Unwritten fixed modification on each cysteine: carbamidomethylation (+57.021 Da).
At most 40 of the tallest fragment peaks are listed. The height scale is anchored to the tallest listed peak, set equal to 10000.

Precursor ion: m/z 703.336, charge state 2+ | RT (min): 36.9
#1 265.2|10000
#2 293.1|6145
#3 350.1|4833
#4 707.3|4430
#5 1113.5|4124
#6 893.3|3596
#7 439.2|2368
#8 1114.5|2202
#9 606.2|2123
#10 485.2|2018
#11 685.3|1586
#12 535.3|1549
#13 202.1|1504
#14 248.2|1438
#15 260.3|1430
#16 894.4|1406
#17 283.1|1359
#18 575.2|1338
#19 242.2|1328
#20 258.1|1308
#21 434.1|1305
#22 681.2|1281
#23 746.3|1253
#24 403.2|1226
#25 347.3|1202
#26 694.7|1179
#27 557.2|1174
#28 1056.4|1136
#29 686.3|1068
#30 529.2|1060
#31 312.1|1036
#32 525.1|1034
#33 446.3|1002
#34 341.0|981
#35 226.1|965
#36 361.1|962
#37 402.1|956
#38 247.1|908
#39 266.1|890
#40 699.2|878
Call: YEGYWTATSSIK
ID confidence: 99%
Could also be: -
Molecular formula: C65H92N14O21
Intensity explained: 67%
Cleavages seen: 9 of 11
Protein: Bacillopeptidase F (bpr, P16397)
Observed mass: 1404.657 Da
Peak labels: {"a2": 265.2, "b2": 293.1, "b3": 350.1, "y7": 707.3, "y10": 1113.5, "y8": 893.3, "y10+i": 1114.5, "y6": 606.2, "a4": 485.2, "y5": 535.3, "y2": 260.3, "y8+i": 894.4, "y2-18": 242.2, "y4": 434.1, "b5-18": 681.2, "y3": 347.3, "y10(2+)": 557.2, "y9": 1056.4, "b5": 699.2}

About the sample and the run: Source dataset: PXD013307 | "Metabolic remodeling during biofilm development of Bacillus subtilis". Sample: Bacillus subtilis subsp. subtilis NCIB 3610 = ATCC 6051 = DSM 10. Sample conditions: strain: NCIB 3610; material: pellicle biofilm cells; time: 32 h. Digestion was done with trypsin. Acquired with HCD fragmentation. Fragment tolerance: 0.5 m/z.